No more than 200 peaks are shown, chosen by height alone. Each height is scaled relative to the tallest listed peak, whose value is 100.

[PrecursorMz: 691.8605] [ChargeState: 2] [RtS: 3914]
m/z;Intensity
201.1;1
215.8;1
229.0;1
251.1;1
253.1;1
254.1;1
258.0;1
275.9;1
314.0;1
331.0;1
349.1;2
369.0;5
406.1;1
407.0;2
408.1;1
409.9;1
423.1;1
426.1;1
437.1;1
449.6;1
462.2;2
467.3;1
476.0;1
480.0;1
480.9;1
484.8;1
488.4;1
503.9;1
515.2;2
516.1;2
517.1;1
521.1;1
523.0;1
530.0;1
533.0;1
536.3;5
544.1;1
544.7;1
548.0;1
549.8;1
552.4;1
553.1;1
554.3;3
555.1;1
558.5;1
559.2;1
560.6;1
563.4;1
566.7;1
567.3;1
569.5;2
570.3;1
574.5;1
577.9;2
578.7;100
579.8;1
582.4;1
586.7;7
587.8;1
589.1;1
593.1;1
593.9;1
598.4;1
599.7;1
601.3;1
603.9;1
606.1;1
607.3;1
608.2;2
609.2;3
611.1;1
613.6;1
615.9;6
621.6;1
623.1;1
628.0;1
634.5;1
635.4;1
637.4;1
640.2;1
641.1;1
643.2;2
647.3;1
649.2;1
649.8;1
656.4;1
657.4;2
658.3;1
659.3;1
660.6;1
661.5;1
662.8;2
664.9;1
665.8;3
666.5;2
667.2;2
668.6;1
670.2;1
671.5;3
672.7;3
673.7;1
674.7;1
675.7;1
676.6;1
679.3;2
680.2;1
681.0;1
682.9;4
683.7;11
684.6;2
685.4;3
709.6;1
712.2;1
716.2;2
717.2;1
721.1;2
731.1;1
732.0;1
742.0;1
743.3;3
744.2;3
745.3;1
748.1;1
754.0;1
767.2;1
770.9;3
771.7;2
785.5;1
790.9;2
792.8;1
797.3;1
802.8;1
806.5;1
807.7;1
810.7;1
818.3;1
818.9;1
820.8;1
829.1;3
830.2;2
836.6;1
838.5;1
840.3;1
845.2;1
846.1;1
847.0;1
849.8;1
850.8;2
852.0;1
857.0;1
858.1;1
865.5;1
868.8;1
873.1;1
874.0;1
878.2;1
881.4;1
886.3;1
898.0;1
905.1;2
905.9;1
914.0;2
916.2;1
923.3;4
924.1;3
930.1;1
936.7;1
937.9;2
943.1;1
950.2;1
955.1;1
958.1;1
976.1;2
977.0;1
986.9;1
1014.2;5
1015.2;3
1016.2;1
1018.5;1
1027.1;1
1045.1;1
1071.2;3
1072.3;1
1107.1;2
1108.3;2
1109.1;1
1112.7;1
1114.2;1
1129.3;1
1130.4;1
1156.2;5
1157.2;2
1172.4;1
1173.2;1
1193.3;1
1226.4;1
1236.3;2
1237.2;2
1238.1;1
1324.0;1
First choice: RPDFISIFMEK (99%)
Theoretical neutral mass: 1381.7064 Da | Error: +0.0 ppm | Backbone bonds with an ion: 4 of 10 | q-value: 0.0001 | Neutral mass: 1381.706 Da
Peak assignments:
y8+: 1014.2
b3+: 369.0
b4+: 516.1
b7+: 829.1
b10+: 1236.3
p-H2O++: 682.9
p-NH3++: 683.7
b4+ M+1: 517.1
b7+ M+1: 830.2
y8+ M+1: 1015.2
b10+ M+1: 1237.2

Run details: The digesting enzyme was trypsin. Fragmentation | CID. The fragment scans are low resolution (about ±0.5 m/z).